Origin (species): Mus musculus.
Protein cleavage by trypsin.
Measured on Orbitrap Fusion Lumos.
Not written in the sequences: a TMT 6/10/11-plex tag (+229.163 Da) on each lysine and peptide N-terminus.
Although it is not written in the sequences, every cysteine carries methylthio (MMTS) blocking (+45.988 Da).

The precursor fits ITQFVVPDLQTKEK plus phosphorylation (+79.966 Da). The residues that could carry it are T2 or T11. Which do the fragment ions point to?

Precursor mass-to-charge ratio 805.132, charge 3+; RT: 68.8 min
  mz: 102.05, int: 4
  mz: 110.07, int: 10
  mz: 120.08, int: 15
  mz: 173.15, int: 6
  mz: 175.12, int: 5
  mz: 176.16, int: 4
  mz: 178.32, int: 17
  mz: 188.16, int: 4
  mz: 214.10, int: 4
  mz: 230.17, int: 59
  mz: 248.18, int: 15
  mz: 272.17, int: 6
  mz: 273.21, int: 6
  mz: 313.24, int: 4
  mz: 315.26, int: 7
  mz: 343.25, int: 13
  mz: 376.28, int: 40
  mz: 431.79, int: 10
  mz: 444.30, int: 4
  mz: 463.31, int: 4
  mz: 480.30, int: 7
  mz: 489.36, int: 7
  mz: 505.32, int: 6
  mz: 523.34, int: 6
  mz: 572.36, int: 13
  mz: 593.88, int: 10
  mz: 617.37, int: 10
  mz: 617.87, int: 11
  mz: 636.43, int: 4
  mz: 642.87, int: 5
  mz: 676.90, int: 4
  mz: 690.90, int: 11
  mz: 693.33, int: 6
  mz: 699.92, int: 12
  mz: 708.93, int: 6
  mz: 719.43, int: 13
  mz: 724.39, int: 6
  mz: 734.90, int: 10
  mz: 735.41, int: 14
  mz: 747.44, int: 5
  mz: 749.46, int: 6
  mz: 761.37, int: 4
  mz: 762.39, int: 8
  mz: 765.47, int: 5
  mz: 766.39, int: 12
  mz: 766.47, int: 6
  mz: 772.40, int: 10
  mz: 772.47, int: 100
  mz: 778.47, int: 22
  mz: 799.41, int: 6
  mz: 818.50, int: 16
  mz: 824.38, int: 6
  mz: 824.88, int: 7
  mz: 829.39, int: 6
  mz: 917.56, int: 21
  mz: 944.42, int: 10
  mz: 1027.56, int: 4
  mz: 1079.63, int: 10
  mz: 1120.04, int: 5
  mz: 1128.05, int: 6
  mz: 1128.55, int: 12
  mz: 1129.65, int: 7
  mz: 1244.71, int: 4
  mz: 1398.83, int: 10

The modified residue is T11: ITQFVVPDLQT[+79.9663]KEK. Ion(s) b3 at 572.36, b5 at 818.50 and b6 at 917.56: match for T11, no match for T2.

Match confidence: confident
Explained peaks: 772.47 [prec-H3PO4³⁺]; 230.17 [tag ion]; 376.28 [y1]; 917.56 [b6]; 818.50 [b5]; 120.08 [Imm-F]; 572.36 [b3]; 719.43 [b4]; 343.25 [b1]; 699.92 [y8-H3PO4²⁺]; 1398.83 [y8-H3PO4]; 431.79 [y3²⁺]; 593.88 [y6-H3PO4²⁺]; 315.26 [a1]; 1129.65 [b8]; 505.32 [y2]; 749.46 [y9-H3PO4²⁺]; 642.87 [y6²⁺]; 444.30 [b2]; 102.05 [Imm-E]